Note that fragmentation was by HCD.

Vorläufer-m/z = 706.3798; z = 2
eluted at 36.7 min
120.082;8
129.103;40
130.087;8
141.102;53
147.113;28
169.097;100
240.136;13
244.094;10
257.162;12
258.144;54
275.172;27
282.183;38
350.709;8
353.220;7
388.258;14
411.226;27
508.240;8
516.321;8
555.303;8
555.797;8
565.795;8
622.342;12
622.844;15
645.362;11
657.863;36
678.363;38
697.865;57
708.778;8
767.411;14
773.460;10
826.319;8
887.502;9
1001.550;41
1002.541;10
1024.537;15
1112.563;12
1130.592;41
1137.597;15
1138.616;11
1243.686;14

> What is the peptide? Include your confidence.
PALENNKEQIQK
Estimated confidence: very high, 99%

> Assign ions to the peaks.
m/z 129.103: y1-H2O
m/z 130.087: y1-NH3
m/z 141.102: a2
m/z 147.113: y1
m/z 169.097: b2
m/z 244.094: EN internal
m/z 257.162: y2-H2O
m/z 258.144: y2-NH3
m/z 275.172: y2
m/z 282.183: b3
m/z 388.258: y3
m/z 411.226: b4
m/z 508.240: b5-NH3
m/z 516.321: y4
m/z 565.795: y9^2
m/z 622.342: y10^2
m/z 622.844: y10^2+i
m/z 645.362: y5
m/z 657.863: y11^2
m/z 697.865: prec-NH3^2
m/z 767.411: b7
m/z 773.460: y6
m/z 887.502: y7
m/z 1001.550: y8
m/z 1112.563: y9-H2O
m/z 1130.592: y9
m/z 1137.597: b10
m/z 1243.686: y10

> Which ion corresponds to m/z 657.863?
The ion observed at m/z 657.863 is y11^2. It represents the last 11 residues (ALENNKEQIQK), charge 2+.

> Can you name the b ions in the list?
b2, b3, b4, b7 and b10.

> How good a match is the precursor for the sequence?
Since the calculated m/z is 706.3806, the error works out to -1.2 ppm.